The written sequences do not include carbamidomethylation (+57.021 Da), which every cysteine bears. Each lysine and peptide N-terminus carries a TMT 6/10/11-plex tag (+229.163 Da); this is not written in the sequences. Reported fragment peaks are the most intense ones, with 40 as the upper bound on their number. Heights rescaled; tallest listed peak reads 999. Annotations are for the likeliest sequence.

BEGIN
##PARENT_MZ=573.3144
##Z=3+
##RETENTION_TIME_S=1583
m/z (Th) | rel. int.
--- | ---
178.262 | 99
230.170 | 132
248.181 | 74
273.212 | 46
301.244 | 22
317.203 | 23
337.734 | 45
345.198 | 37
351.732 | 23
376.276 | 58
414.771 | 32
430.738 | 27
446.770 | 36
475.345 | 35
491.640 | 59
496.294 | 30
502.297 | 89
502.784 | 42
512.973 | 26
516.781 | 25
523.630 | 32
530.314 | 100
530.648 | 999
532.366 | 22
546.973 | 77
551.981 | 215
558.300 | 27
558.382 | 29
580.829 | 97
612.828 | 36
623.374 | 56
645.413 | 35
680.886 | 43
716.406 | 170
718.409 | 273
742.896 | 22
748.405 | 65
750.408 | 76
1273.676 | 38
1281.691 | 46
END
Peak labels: y(1) = 376.276, y(2) = 475.345, b(1) = 345.198, b(2)(2+) = 351.732, y(3)-CH4SO = 558.382, y(4)-CH4SO = 645.413, a(1) = 317.203, p-CH4SO(3+) = 551.981, tag ion = 230.170
Candidate: DKM(ox)CSM(ox)VK
Certainty: probable, 90%
Close rivals: none found
Formula: C63[13C]12H131N14[15N]3O21S3
Error: +1.9 ppm
Matched intensity: 17%
Cleavages seen: 4 of 7
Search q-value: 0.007
Neutral mass: 1716.921 Da
Order not fixed by the main ion series: M3-M6

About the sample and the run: Sampled organism(s): Cricetulus griseus. Experimental condition: tmt channels: CHO-K1-IgG cells, CHL-YN-IgG cells, lung tissue (triplicates); fraction: 24. Protein cleavage by trypsin. Mass spectrometer Orbitrap Fusion Lumos, fragmentation HCD.